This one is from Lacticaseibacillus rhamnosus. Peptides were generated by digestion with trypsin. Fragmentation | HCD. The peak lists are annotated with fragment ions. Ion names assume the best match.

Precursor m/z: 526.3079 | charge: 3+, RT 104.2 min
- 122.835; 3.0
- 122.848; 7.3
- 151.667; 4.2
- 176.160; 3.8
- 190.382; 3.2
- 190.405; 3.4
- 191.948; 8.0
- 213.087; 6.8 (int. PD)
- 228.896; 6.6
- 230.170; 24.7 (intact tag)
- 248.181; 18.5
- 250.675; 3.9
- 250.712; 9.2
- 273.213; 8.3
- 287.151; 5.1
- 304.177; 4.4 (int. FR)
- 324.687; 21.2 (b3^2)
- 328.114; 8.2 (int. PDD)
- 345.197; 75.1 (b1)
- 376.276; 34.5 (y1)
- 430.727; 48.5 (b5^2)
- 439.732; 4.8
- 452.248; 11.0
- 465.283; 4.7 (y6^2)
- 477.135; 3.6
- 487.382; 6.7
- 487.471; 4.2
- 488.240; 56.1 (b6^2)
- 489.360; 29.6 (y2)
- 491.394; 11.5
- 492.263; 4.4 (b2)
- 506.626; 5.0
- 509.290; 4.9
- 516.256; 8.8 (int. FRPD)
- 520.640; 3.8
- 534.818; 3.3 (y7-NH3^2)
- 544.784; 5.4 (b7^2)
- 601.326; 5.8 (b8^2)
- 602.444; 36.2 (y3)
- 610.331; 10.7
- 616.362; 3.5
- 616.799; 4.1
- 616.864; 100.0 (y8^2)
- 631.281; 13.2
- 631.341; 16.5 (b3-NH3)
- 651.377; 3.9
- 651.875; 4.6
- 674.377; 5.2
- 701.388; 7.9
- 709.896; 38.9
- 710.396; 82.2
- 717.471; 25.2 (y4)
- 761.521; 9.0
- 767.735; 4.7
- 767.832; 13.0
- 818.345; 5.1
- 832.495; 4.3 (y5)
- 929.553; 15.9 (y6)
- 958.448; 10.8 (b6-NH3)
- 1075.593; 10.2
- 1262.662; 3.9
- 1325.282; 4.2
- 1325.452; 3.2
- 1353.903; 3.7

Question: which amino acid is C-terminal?
Residue: lysine (K).

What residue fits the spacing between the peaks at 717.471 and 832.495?
Observed difference: 115.024. Matching residue: aspartate (D). Residue mass: 115.027.

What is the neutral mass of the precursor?
First m/z − 1.00728, then × 3: 1575.902 Da.

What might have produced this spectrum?
* (+229.16)-N(+0.98)FRPDDLIK(+229.16) (confidence 99%)